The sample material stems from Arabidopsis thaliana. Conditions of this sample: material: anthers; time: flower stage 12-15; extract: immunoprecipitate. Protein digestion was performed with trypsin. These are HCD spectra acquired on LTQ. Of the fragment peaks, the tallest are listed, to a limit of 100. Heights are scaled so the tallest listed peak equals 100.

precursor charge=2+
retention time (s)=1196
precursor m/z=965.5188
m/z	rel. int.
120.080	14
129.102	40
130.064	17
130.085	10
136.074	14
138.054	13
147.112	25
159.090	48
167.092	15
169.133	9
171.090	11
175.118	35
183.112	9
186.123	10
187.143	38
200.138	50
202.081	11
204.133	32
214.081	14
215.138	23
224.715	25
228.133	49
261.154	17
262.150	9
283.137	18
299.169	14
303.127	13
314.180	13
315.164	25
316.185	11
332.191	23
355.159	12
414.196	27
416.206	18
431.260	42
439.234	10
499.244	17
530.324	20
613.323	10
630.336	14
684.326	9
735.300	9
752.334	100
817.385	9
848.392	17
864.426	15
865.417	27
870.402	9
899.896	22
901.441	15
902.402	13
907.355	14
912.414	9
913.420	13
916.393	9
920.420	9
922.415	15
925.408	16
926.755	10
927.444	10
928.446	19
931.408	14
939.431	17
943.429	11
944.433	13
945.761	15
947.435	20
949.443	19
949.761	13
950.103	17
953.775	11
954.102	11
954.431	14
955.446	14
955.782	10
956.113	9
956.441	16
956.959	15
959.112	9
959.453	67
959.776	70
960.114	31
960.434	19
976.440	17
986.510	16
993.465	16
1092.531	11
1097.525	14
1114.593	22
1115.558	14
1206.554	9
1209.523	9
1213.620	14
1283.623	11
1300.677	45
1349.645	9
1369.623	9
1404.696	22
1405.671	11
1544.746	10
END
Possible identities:
- TITSNISVQNDNLVVQGK, 0.99
Mods: none
Calculated monoisotopic mass: 1929.0167 Da
Mass error: +3.3 ppm
Matched intensity: 21%
Bonds covered: 8 of 17
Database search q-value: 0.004
Fragment ions: y1-H2O = 129.10, y1-NH3 = 130.09, y1 = 147.11, y2-H2O = 186.12, a2 = 187.14, y2 = 204.13, b2 = 215.14, y3-H2O = 314.18, y3-NH3 = 315.16, b3 = 316.19, y3 = 332.19, y4 = 431.26, b5-H2O = 499.24, y5 = 530.32, b6 = 630.34, y12 = 1300.68